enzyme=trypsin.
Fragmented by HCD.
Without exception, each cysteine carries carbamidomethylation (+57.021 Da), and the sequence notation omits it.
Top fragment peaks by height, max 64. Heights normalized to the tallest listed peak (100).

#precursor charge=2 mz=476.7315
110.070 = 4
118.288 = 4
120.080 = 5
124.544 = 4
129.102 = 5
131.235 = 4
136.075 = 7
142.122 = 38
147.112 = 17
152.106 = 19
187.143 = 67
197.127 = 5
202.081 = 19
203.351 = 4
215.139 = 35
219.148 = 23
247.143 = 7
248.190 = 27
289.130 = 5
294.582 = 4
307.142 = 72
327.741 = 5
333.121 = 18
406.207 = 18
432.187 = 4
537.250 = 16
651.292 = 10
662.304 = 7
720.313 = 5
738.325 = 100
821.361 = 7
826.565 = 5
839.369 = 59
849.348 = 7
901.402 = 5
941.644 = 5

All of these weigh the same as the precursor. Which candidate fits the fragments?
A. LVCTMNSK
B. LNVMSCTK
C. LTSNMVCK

Which one? C, LTSNMVCK. Matched b and y ions stand at 2 for A, 2 for B and 8 for C.

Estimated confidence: 99%
Interpreted peaks: 738.325 y6+, 307.142 y2+, 187.143 a2+, 839.369 y7+, 215.139 b2+, 202.081 internal SN, 333.121 internal SNM, 406.207 y3+, 147.112 y1+, 537.250 y4+, 651.292 y5+, 821.361 y7-H2O+, 289.130 y2-H2O+, 720.313 y6-H2O+, 129.102 y1-H2O+, 197.127 b2-H2O+, 432.187 internal SNMV